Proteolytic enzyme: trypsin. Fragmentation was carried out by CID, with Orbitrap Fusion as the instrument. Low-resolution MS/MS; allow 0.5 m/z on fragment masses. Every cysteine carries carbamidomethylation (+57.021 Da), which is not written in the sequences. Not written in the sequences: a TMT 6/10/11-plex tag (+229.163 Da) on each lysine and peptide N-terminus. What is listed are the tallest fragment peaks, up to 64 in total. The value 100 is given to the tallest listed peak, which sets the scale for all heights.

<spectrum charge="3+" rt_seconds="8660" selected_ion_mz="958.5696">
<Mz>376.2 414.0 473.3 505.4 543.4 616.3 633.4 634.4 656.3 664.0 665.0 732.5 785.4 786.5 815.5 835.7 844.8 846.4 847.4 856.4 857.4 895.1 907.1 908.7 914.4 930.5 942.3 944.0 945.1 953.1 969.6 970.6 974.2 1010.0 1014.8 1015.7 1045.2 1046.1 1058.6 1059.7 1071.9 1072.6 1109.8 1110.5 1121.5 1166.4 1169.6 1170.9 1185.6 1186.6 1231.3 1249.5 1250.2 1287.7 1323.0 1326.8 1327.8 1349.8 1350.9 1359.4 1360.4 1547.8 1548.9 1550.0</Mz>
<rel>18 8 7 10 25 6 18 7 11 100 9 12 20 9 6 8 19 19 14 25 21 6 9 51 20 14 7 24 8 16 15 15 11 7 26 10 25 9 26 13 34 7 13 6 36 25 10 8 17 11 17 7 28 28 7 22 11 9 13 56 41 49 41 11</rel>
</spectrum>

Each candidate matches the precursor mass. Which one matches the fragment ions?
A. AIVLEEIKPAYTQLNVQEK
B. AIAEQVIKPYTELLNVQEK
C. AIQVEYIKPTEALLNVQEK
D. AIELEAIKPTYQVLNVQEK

D
Counting the matched b and y ions gives 13 for A, 15 for B, 15 for C and 30 for D.

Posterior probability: 99%
Annotation: 376.2: y1 | 505.4: y2 | 543.4: b3 | 616.3: y3-NH3 | 633.4: y3 | 634.4: y3 iso1 | 656.3: b4 | 664.0: b8++ | 732.5: y4 | 785.4: b5 | 786.5: b5 iso1 | 835.7: b11-H2O++ | 844.8: b11++ | 846.4: y5 | 856.4: b6 | 908.7: b12++ | 944.0: y12-H2O++ | 953.1: y12++ | 969.6: b7 | 1010.0: y13++ | 1014.8: b14++ | 1045.2: y14++ | 1058.6: y7 | 1059.7: y7 iso1 | 1071.9: b15++ | 1109.8: y15++ | 1121.5: b16++ | 1166.4: y16++ | 1169.6: y8-NH3 | 1185.6: b17++ | 1250.2: b18++ | 1287.7: y18++ | 1326.8: b8 | 1327.8: b8 iso1 | 1349.8: y9 | 1547.8: y11 | 1548.9: y11 iso1